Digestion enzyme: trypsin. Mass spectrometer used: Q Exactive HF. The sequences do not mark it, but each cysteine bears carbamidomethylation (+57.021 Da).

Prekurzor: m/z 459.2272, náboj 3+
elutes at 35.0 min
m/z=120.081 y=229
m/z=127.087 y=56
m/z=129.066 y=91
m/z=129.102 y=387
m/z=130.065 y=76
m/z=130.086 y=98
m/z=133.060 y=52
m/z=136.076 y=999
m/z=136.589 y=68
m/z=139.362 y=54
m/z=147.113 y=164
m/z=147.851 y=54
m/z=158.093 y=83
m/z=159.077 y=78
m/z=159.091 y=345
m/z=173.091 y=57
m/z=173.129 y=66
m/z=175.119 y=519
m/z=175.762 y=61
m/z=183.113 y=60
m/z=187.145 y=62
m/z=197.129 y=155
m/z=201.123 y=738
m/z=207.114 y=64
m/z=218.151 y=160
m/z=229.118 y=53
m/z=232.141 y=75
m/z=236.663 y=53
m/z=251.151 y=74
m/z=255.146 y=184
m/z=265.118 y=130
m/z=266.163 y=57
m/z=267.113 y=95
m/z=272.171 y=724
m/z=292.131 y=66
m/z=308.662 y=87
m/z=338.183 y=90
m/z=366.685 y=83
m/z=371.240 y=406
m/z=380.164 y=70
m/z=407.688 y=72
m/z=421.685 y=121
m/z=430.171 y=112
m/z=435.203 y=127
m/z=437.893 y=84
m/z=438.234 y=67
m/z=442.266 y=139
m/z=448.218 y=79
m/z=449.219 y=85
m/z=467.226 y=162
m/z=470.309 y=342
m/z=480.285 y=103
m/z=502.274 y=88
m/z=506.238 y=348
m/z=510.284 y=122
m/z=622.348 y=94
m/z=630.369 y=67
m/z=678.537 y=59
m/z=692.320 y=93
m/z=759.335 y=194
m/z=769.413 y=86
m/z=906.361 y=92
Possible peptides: {"YEHLTDM[Oxidation]VVPR": "confident, 99%"}
PTMs: oxidation on M7
Elemental formula: C60H94N16O19S
Theoretical neutral mass: 1374.6602 Da
Bond coverage: 7 of 10
Neutral mass: 1374.660 Da
Order taken from the database: Y1-H3, L4-T5
What each peak is:
136.08 imm Y
136.59 y2++
158.09 y1-NH3
175.12 y1
197.13 internal-VP
251.15 internal-HL
255.15 y2-NH3
265.12 a2
272.17 y2
366.69 y6++
371.24 y3
380.16 b6++
430.17 b3
437.89 precursor-CH4SO+++
467.23 internal-HLTD
470.31 y4
759.34 b6
906.36 b7